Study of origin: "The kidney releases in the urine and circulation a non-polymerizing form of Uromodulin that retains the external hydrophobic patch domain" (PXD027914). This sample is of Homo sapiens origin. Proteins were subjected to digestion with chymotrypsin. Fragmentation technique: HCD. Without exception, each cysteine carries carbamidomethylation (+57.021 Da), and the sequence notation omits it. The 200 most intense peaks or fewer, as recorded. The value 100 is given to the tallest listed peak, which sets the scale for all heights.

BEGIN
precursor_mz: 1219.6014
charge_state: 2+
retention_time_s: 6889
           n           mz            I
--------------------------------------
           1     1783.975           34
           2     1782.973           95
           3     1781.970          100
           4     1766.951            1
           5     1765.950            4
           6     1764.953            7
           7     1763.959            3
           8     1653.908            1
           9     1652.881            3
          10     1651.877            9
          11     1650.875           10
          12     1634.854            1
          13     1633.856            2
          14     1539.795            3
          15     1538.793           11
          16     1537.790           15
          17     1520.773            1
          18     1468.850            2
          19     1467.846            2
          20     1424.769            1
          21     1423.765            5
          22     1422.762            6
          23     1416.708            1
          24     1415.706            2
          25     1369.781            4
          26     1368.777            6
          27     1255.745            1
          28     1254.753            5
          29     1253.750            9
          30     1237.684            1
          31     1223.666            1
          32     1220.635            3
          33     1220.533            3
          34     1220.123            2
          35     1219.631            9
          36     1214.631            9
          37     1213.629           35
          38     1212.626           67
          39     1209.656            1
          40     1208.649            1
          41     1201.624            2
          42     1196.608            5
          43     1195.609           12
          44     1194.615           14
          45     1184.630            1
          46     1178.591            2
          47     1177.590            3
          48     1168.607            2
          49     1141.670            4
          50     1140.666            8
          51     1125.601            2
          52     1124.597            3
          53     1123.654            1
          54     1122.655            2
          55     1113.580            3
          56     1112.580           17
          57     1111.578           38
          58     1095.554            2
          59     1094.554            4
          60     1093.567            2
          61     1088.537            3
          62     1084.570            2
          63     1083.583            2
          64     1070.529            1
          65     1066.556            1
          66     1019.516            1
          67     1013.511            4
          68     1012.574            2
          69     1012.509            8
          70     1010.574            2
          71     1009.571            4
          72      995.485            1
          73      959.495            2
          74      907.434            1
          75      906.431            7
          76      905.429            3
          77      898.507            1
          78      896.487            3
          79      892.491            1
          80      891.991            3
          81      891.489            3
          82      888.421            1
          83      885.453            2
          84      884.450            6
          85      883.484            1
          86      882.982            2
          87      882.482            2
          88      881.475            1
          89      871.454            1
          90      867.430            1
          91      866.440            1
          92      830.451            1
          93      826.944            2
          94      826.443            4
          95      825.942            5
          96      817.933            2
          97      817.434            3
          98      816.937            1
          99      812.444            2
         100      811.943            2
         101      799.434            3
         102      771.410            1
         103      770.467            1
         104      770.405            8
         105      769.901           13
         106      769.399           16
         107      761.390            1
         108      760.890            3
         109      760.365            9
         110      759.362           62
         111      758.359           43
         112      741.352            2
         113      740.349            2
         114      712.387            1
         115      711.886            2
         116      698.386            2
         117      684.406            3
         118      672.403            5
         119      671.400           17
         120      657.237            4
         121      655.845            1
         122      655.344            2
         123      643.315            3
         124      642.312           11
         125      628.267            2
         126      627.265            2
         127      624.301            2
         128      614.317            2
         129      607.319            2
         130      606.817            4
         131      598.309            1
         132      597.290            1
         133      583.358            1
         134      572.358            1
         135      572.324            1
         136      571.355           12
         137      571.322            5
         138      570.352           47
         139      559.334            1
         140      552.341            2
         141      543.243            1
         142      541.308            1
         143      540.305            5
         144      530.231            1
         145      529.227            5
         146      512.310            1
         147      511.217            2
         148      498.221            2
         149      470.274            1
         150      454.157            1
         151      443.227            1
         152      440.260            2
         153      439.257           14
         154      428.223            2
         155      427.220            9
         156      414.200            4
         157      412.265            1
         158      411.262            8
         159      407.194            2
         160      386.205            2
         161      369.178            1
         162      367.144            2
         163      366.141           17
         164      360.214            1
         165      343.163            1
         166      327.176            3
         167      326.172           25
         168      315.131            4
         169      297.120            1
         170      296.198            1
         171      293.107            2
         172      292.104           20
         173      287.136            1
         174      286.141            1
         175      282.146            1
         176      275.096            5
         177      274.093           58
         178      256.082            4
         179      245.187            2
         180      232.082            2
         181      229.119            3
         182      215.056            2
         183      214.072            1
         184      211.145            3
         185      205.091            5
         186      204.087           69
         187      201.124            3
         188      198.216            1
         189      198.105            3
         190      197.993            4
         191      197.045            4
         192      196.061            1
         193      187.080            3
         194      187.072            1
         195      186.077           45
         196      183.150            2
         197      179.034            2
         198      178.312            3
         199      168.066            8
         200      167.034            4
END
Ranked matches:
* AGGEVDLKNQVT(+656.23)PLDIL - 90%
PTMs: O-linked sugar of composition HexNAc1Hex1NeuAc1 on T12; Theoretical neutral mass: 2437.1847 Da; Matched intensity: 79%; Backbone bonds with an ion: 13 of 16; Protein match: Pro-epidermal growth factor (EGF, P01133)
Annotated peaks: 1781.97 Y0, 1782.97 Y0 13C, 204.09 oxonium HexNAc, 1212.63 b12, 274.09 oxonium NeuAc-H2O, 570.35 y5, 186.08 oxonium HexNAc-H2O, 1111.58 b11, 1213.63 b12 13C, 1783.98 Y0 13C2, 326.17 internal PLD, 292.10 oxonium NeuAc, 671.40 y6, 366.14 oxonium HexHexNAc, 1112.58 b11 13C, 769.40 b15 2+, 1537.79 b15, 1194.62 b12-H2O, 439.26 internal PLDI, 769.90 b15 2+ 13C, 1195.61 b12-H2O 13C, 571.36 y5 13C, 1538.79 b15 13C, 642.31 b7, 1650.88 b16, 427.22 internal TPLD, 1651.88 b16 13C, 1253.75 y11, 1214.63 b12 13C2, 1012.51 b10, 770.41 b15 2+ 13C2, 168.07 oxonium HexNAc-2H2O, 1140.67 y10, 411.26 internal VTPL, 1422.76 b14, 1368.78 y12, 884.45 b9, 825.94 b16 2+, 672.40 y6 13C, 1254.75 y11 13C, 529.23 b6, 275.10 oxonium NeuAc-H2O 13C, 1423.77 b14 13C, 1196.61 b12-H2O 13C2, 205.09 oxonium HexNAc 13C, 826.44 b16 2+ 13C, 315.13 b4, 414.20 b5, 1013.51 b10 13C, 1141.67 y10 13C, 1369.78 y12 13C, 1094.55 b11-NH3, 606.82 b12 2+, 657.24 oxonium HexHexNAcNeuAc, 229.12 internal EV, 1539.80 b15 13C2, 1652.88 b16 13C2, 891.49 Y0 2+, 327.18 internal PLD 13C, 891.99 Y0 2+ 13C, 1113.58 b11 13C2, 817.43 b16-NH3 2+, 187.08 oxonium HexNAc-H2O 13C, 643.32 b7 13C, 211.15 internal PL, 201.12 internal VT, 760.89 b15-NH3 2+, 1467.85 y13, 245.19 y2, 614.32 a7, 655.34 b13 2+, 386.21 a5, 511.22 b6-H2O, 711.89 b14 2+, 440.26 internal PLDI 13C, 885.45 b9 13C, 1095.55 b11-NH3 13C, 552.34 y5-H2O, 1633.86 b16-NH3, 607.32 b12 2+ 13C, 624.30 b7-H2O, 293.11 oxonium NeuAc 13C, 183.15 internal PL-CO, 1083.58 a11, 367.14 oxonium HexHexNAc 13C, 1122.66 y10-H2O, 428.22 internal TPLD 13C, 817.93 b16-NH3 2+ 13C, 826.94 b16 2+ 13C2, 1468.85 y13 13C, 1012.57 y9, 1093.57 b11-H2O, 866.44 b9-H2O, 816.94 b16-H2O 2+, 1184.63 a12, 412.27 internal VTPL 13C, 443.23 internal NQVT, 470.27 internal KNQV, 572.36 y5 13C2, 655.85 b13 2+ 13C, 712.39 b14 2+ 13C, 1255.75 y11 13C2, 892.49 Y0 2+ 13C2, 286.14 internal GEV, 761.39 b15-NH3 2+ 13C, 530.23 b6 13C, 1634.85 b16-NH3 13C, 343.16 internal GGEV, 187.07 internal GE, 1424.77 b14 13C2, 1123.65 y10-H2O 13C, 287.14 a4